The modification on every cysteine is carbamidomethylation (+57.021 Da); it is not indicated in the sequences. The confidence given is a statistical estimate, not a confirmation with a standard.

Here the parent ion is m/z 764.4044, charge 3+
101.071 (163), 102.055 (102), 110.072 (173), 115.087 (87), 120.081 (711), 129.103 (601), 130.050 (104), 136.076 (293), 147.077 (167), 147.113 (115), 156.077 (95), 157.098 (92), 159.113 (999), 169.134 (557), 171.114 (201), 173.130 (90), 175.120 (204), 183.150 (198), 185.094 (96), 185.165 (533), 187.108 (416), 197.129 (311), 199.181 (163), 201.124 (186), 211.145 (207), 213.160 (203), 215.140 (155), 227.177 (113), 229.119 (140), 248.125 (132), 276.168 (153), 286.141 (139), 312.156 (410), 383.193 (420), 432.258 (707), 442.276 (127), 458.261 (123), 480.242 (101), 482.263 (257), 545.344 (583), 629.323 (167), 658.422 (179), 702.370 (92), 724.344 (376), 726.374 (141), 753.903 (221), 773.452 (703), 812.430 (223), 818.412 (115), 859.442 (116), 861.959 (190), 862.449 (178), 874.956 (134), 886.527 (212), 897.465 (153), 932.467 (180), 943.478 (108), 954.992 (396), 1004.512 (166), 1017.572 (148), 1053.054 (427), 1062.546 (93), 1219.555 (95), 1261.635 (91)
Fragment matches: 159.113 -> a2, 120.081 -> imm F, 432.258 -> y4, 773.452 -> y7, 129.103 -> internal GV-CO, 545.344 -> y5, 169.134 -> internal VP-CO, 1053.054 -> y19^2+, 383.193 -> internal PVDA, 187.108 -> b2, 312.156 -> internal PVD, 954.992 -> y17^2+, 197.129 -> internal VP, 482.263 -> internal PVDAV, 812.430 -> y14^2+, 886.527 -> y8, 175.120 -> y1, 171.114 -> internal AV, 861.959 -> y15^2+, 201.124 -> internal VT, 658.422 -> y6, 1004.512 -> y18^2+, 199.181 -> internal II-CO, 276.168 -> y2, 897.465 -> y16^2+, 1017.572 -> y9, 229.119 -> internal ID, 286.141 -> internal VDA, 227.177 -> internal II, 102.055 -> imm E, 480.242 -> b5-H2O, 702.370 -> y19^3+, 157.098 -> internal GV, 1261.635 -> y11, 173.130 -> internal VT-CO
Assignment: SVPVDAVFSKDEMIDIIGVTR 0.99
Precursor mass error: +1.5 ppm; Matched intensity: 68%; Bonds covered: 15 of 20; Source protein: Ribosomal protein L3 (AXG93_461s1200, A0A176VDP4); Organism: Marchantia polymorpha; Residues the ladder does not order: S1-V2, F8-K10, D11-E12, G18-V19

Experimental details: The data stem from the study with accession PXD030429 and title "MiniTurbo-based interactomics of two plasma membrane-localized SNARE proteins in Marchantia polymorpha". In terms of species, the sample is from Marchantia polymorpha. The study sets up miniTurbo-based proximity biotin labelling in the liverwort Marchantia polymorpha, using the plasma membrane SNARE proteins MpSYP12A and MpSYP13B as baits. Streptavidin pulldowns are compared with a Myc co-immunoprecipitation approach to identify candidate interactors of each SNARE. Peptides were generated by digestion with trypsin. Instrument and fragmentation method: Q Exactive, HCD.